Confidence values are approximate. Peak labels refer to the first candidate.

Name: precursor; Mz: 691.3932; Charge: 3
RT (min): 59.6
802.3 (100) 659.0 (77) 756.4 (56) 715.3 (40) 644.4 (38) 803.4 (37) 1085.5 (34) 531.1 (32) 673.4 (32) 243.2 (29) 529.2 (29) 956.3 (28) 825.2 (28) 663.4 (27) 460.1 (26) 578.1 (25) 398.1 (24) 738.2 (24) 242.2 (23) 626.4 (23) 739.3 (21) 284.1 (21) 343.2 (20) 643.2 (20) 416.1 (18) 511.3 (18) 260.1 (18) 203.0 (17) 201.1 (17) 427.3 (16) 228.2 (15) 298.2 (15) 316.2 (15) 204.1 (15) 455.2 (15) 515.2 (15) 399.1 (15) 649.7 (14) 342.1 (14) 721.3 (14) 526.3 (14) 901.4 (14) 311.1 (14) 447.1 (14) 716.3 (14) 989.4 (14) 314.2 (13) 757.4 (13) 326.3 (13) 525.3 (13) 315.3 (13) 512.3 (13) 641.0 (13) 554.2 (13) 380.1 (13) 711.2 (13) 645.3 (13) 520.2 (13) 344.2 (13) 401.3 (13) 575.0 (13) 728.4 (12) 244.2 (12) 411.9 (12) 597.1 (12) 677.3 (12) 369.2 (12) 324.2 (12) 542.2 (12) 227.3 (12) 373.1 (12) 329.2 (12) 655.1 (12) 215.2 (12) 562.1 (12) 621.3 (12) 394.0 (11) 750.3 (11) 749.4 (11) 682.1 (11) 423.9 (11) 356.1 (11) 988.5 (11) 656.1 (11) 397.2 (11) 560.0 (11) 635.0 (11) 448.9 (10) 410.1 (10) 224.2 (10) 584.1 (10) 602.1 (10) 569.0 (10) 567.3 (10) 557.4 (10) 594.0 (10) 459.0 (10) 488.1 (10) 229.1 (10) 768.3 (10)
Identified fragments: 260.1 [y2+ +LK] | 373.1 [y3+ +I] | 460.1 [y4+ +S] | 531.1 [y5+ +A] | 644.4 [y6+ +I] | 802.3 [y8+ +SA] | 901.4 [y9+ +V] | 988.5 [y10+ +S] | 659.0 [y14++] | 203.0 [b2+ +TT] | 416.1 [b4+ +VN] | 529.2 [b5+ +I] | 643.2 [b6+ +N] | 756.4 [b7+ +I] | 284.1 [b3-H2O+] | 398.1 [b4-H2O+] | 715.3 [y7+ or y15++] | 645.3 [y6+ 13C] | 757.4 [b7+ 13C] | 803.4 [y8+ 13C]
Suggested sequence: TTVNINIPSGSSVSAIASILK (99%)
Modifications: none
Precursor error: +2.5 ppm
Intensity explained: 35%
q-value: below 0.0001
Protein match: Endolytic murein transglycosylase (mltG, O34758)
Protein positions: 48-68
Organism: Bacillus subtilis
Stretches of unproven order: V3-N4, P8-S11, S14-A15, L20-K21

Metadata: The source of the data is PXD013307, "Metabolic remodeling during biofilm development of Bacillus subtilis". Derived from Bacillus subtilis subsp. subtilis NCIB 3610 = ATCC 6051 = DSM 10. Experimental condition: strain: NCIB 3610; material: pellicle biofilm cells; time: 32 h. Digest: trypsin. MS/MS fragmentation: HCD. The fragment scans are low resolution (about ±0.5 m/z).